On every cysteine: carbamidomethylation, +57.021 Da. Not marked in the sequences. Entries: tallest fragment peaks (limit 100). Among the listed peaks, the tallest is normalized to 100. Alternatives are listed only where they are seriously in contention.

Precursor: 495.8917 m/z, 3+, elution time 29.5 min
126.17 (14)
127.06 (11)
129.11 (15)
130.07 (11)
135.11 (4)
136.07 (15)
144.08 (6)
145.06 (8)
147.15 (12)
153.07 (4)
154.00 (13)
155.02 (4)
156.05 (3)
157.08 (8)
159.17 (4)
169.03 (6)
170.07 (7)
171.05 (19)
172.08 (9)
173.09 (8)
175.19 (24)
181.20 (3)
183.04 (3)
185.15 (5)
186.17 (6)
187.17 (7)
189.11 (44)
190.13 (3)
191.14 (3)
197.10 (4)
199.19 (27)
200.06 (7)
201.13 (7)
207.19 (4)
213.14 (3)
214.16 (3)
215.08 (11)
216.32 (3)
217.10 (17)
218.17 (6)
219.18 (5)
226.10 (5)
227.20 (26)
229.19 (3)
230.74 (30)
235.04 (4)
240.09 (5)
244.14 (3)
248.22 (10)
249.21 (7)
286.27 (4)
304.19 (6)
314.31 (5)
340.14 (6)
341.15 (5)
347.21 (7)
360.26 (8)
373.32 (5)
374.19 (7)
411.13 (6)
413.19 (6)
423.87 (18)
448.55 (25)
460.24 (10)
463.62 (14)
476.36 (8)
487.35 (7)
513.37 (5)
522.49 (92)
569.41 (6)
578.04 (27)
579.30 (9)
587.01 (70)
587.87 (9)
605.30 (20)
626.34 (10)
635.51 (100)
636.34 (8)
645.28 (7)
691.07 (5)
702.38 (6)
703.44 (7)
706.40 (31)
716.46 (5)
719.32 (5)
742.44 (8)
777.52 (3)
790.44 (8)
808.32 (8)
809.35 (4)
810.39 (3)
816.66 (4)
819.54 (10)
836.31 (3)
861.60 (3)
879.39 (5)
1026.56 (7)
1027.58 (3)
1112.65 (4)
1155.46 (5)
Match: SEPEFAYSDRER
Posterior probability: 99%
Mods: none
Calculated monoisotopic mass: 1484.6532 Da
Intensity explained: 42%
Bonds covered: 7 of 11
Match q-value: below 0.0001
Protein: DNA gyrase subunit B (gyrB, A0QNE0)
Residues: 576-587
Organism: Mycolicibacterium smegmatis
Measured neutral mass: 1484.653 Da
Peak annotations:
ion	m/z
immonium Y	136.07
y1	175.19
a2	189.11
b2-H2O	199.19
b2	217.10
y3++	230.74
y2	304.19
y7++	448.55
y3	460.24
y8++	522.49
y9++	587.01
y10-H2O++	626.34
y10++	635.51

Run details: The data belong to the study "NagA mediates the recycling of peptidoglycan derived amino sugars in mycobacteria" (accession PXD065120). Organism of origin: Mycolicibacterium smegmatis. Experimental condition: material: whole cells; medium: Middlebrook 7H9; time: mid-exponential phase (OD600 0.8); genotype: wild type. The digestion used trypsin. Which instrument? Orbitrap Fusion. Expect fragment mass errors of up to 0.5 m/z.